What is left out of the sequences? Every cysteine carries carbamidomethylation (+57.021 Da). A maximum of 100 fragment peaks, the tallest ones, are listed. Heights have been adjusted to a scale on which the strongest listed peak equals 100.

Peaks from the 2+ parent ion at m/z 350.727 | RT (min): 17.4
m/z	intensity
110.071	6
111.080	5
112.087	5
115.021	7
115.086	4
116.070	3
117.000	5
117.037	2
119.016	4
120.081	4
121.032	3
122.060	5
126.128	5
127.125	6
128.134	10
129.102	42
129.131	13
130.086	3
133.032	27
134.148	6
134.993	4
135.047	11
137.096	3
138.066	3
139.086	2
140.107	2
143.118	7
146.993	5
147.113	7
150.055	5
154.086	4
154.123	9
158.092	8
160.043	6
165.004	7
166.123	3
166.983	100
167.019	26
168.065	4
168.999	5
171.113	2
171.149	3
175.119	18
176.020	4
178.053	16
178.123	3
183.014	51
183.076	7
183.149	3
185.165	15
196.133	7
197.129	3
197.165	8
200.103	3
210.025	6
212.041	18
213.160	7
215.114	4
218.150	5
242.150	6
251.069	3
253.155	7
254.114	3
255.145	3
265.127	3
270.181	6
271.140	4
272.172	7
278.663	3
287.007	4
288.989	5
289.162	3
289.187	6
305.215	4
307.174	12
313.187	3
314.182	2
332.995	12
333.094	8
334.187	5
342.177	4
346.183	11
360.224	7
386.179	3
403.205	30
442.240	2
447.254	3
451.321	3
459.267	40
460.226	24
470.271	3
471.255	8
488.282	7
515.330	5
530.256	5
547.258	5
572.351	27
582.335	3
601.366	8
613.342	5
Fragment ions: 175.119 y_1 | 459.267 y_5 | 572.351 y_6 | 158.092 y_1-17 | 215.114 y_2-17 | 314.182 y_3-17 | 442.240 y_5-17 | 112.087 immonium R-17
First choice: KIGAVGR
Reliability: 0.90
PTMs: none
Calculated monoisotopic mass: 699.4392 Da
Matched intensity: 12%
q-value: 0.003
Organism: Mus musculus
Neutral mass: 699.439 Da
Residues the ladder does not order: G3-G6

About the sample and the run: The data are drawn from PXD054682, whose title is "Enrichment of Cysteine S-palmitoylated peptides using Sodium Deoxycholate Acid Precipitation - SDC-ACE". Species listed for the study: Acyrthosiphon pisum and Mus musculus. Experimental condition: material: tissue membrane protein fraction (pooled TMT mix of six tissues); tmt channels: kidney, heart, brain, liver, brown adipose tissue, white adipose tissue (2 replicates each), tissue mixture; extract: SDC-ACE enriched de-palmitoylated peptides; method: TMTpro labelling, high pH RP fractionation, Orbitrap Exploris 480, HCD; fraction: high pH fraction 01. Protease used: trypsin. Peptides were fragmented with HCD.